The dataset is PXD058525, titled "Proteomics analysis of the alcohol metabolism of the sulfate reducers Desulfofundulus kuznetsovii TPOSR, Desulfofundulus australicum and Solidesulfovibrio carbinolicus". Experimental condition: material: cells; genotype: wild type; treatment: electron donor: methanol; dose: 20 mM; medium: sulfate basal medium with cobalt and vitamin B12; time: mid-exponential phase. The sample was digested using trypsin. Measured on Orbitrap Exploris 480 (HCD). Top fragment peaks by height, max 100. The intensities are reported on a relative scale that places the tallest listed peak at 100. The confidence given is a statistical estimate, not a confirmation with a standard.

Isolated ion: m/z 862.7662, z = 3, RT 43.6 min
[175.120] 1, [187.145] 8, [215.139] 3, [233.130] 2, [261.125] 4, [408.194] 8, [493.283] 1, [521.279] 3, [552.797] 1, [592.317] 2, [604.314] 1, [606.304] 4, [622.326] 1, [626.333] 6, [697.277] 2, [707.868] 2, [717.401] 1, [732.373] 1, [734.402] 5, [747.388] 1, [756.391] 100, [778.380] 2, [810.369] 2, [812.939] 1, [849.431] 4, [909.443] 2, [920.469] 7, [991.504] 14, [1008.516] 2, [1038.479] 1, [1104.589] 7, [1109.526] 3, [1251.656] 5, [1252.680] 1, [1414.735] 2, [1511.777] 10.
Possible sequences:
  LSGLFTSKETNEAVAEVLDEYDR (fairly high, 90%)
Elemental formula: C112H176N28O42
Calculated mass: 2585.2497 Da
Precursor mass error: +10.5 ppm
Share of listed intensity explained: 5%
Bond coverage: 6 of 22
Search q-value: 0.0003
From protein: DNA-directed RNA polymerase subunit beta (rpoB, A0A4P6HLU9)
Order taken from the database: L1-V14, D19-D22
Assignments: 175.12 is y1, 697.28 is y5, 810.37 is y6, 909.44 is y7, 1038.48 is y8, 1109.53 is y9